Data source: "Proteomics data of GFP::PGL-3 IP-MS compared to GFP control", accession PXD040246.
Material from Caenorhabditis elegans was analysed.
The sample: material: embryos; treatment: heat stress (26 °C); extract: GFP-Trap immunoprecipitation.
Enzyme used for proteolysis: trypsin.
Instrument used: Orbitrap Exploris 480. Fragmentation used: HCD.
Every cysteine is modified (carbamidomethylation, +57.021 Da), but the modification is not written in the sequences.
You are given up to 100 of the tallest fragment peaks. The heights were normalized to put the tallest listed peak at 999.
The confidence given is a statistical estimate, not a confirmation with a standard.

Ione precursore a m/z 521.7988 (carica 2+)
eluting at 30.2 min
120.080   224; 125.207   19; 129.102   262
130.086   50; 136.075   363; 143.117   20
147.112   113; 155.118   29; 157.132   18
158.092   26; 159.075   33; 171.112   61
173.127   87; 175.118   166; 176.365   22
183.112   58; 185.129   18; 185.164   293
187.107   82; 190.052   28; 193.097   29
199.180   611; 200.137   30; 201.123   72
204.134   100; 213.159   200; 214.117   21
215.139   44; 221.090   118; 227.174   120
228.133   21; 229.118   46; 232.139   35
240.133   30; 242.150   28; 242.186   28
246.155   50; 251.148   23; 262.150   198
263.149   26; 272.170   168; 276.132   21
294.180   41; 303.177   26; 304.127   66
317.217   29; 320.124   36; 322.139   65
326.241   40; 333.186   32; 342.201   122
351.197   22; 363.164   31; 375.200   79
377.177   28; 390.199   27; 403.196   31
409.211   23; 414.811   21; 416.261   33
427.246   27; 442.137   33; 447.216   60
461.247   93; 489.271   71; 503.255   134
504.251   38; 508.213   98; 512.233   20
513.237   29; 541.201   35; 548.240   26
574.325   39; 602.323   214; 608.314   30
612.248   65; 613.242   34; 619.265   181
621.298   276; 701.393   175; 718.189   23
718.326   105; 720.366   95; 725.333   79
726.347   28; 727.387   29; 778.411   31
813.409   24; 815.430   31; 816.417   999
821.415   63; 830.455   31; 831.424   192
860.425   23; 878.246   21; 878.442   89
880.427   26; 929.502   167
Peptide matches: {"IIDVVQEAR": 0.99}
Modifications: none | Mass error: +1.1 ppm | Explained intensity: 34% | Cleavages seen: 8 of 8 | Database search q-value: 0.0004 | Taxon: Caenorhabditis elegans | Order taken from the database: none
Labelled peaks: y7 (816.42); a2 (199.18); y5 (602.32); y6 (701.39); y8 (929.50); y1 (175.12); y4 (503.26); b3 (342.20); b2 (227.17); y3 (375.20); y2 (246.16); y1-NH3 (158.09); y6(2+) (351.20)